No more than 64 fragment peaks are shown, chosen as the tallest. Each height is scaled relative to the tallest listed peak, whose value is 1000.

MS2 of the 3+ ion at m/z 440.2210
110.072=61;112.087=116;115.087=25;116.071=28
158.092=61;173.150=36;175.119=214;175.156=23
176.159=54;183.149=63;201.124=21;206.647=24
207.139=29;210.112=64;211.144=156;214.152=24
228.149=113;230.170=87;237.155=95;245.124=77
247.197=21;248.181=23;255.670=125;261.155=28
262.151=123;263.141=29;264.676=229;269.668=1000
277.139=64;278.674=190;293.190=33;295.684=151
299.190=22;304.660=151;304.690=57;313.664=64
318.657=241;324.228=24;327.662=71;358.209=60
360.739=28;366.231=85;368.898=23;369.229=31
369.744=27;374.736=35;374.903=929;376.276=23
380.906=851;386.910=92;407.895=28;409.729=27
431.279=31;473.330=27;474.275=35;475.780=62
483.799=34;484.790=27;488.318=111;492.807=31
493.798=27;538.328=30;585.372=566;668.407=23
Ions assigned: 112.087 = imm R-NH3, 158.092 = y1-NH3, 175.119 = y1, 228.149 = b2-H3PO4++, 230.170 = whole tag, 245.124 = y2-NH3, 262.151 = y2, 277.139 = b2++, 293.190 = y5++, 318.657 = b3-H3PO4++, 324.228 = int(PLI), 358.209 = y3-NH3, 488.318 = y4, 585.372 = y5, 668.407 = y6-H3PO4
Peptide: (tmt)-S(ph)RT(ph)PLISR (confidence 99%)
PTMs: a TMT 6/10/11-plex tag on the N-terminus, phosphorylation on S1 and phosphorylation on T3
Elemental formula: C47[13C]4H94N15[15N]O20P2
Calculated monoisotopic mass: 1317.6410 Da
Error: +0.1 ppm
Cleavages seen: 5 of 7
Protein: Serine/arginine repetitive matrix protein 2 (Srrm2, Q8BTI8)
Taxon: Mus musculus
Observed mass: 1317.641 Da

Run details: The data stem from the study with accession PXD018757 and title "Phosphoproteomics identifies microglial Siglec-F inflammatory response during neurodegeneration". Species of origin: Mus musculus. Sample details: method: TMT labelled, phosphopeptide enrichment, LC-MS/MS. Enzyme: trypsin. Ion dissociation was performed by HCD.